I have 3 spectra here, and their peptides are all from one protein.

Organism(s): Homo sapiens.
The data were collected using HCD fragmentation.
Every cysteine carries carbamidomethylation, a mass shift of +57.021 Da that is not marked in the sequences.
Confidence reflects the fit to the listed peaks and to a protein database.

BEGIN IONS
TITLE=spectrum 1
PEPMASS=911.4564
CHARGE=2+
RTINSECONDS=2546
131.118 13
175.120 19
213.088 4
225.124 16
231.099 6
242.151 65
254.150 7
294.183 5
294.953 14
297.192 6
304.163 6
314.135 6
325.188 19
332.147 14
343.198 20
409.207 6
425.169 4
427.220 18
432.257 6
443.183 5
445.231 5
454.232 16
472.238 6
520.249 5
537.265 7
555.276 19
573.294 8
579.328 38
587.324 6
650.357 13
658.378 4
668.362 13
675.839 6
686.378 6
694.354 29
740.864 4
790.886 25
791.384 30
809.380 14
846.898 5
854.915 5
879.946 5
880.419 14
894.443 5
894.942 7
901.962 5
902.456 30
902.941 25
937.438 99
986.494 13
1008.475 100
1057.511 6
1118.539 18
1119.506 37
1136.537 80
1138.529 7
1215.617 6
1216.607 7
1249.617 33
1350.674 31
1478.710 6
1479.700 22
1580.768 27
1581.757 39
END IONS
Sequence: LQTETIQAGADDFKER (99%)
Assigned peaks:
175.12  y1+
304.16  y2+
432.26  y3+
579.33  y4+
694.35  y5+
809.38  y6+
880.42  y7+
937.44  y8+
1008.48  y9+
1136.54  y10+
1249.62  y11+
1350.67  y12+
675.84  y12++
1479.70  y13+
1580.77  y14+
790.89  y14++
854.92  y15++
242.15  b2+
343.20  b3+
472.24  b4+
573.29  b5+
686.38  b6+
791.38  y6-H2O+
1118.54  y10-H2O+
1119.51  y10-NH3+
225.12  b2-NH3+
325.19  b3-H2O+
454.23  b4-H2O+
555.28  b5-H2O+
668.36  b6-H2O+
658.38  a6+
902.46  p-H2O++
902.94  p-NH3++
213.09  internal TE-H2O
231.10  internal TE
314.14  internal TET-H2O
332.15  internal TET
445.23  internal TETI

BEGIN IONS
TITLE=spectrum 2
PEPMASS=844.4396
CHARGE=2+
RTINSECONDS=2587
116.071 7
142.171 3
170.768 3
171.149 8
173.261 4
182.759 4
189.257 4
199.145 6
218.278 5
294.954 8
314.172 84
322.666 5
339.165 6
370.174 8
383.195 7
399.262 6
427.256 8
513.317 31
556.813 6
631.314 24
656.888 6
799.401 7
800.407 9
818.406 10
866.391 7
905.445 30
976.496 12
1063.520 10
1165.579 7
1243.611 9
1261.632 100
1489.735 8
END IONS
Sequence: VVDLPTSASSSMPLQR (99%)
Assigned peaks:
513.32  y4+
818.41  y7+
905.45  y8+
976.50  y9+
1063.52  y10+
1261.63  y12+
631.31  y12++
1489.74  y14+
199.15  b2+
314.17  b3+
427.26  b4+
800.41  y7-H2O+
1243.61  y12-H2O+
171.15  a2+
399.26  a4+

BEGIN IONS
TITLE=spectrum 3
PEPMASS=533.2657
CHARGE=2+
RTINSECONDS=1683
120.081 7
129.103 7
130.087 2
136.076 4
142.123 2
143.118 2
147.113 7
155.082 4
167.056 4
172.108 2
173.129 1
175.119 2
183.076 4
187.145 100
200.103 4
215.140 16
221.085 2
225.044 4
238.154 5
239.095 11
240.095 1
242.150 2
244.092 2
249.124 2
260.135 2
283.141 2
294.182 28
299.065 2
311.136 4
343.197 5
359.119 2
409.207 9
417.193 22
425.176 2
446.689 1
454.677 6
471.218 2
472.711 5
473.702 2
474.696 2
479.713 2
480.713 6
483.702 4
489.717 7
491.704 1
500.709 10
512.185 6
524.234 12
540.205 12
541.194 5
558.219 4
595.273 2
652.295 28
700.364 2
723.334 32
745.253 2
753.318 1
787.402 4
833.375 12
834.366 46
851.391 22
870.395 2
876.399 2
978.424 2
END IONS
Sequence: TIQAGADDFK (99%)
Assigned peaks:
147.11  y1+
294.18  y2+
409.21  y3+
524.23  y4+
595.27  y5+
652.30  y6+
723.33  y7+
851.39  y8+
215.14  b2+
343.20  b3+
129.10  y1-H2O+
130.09  y1-NH3+
833.38  y8-H2O+
834.37  y8-NH3+
417.19  y8-H2O++
187.15  a2+
172.11  internal QA-CO
200.10  internal QA
242.15  internal IQ
244.09  internal GAD
359.12  internal GADD
120.08  imm. F

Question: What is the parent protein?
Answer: Phakinin (BFSP2, Q13515).

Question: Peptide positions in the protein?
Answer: VVDLPTSASSSMPLQR (7-22), LQTETIQAGADDFKER (176-191), TIQAGADDFK (180-189).

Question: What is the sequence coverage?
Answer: Out of 415 residues, 32; that is 8%.